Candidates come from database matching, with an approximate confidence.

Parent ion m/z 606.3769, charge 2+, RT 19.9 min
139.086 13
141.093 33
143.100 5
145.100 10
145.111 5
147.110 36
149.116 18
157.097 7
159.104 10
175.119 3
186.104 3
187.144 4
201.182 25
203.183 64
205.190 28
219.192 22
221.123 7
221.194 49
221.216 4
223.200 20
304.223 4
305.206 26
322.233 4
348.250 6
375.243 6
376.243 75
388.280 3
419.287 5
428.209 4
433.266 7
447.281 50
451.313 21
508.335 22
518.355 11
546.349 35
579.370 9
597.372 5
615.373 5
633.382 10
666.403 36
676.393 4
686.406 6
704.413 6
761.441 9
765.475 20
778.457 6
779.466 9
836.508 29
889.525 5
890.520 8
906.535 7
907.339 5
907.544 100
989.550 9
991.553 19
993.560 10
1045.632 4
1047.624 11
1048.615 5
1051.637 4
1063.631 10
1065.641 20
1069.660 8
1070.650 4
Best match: (+304.21)-AAVSAGK(+304.21)
Posterior probability: 0.99
Mods: an iTRAQ 8-plex tag on the N-terminus and an iTRAQ 8-plex tag on K7
Mass error: -8.5 ppm
Explained intensity: 35%
Neutral mass: 1210.739 Da
Residues whose order the peaks leave open: none
Fragment assignments:
348.250  a1
376.243  b1
419.287  a2
447.281  b2
451.313  y1
508.335  y2
518.355  a3
546.349  b3
579.370  y3
597.372  p-18^2+
615.373  b4-18
633.382  b4
666.403  y4
686.406  b5-18
704.413  b5
761.441  b6
765.475  y5
836.508  y6

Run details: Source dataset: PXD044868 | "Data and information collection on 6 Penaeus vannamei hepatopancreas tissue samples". This one is from Penaeus vannamei. Conditions of this sample: material: hepatopancreas; treatment: white spot syndrome virus infection; time: 12 h post infection. Digestion of the proteins employed trypsin. Acquisition was done on Q Exactive HF.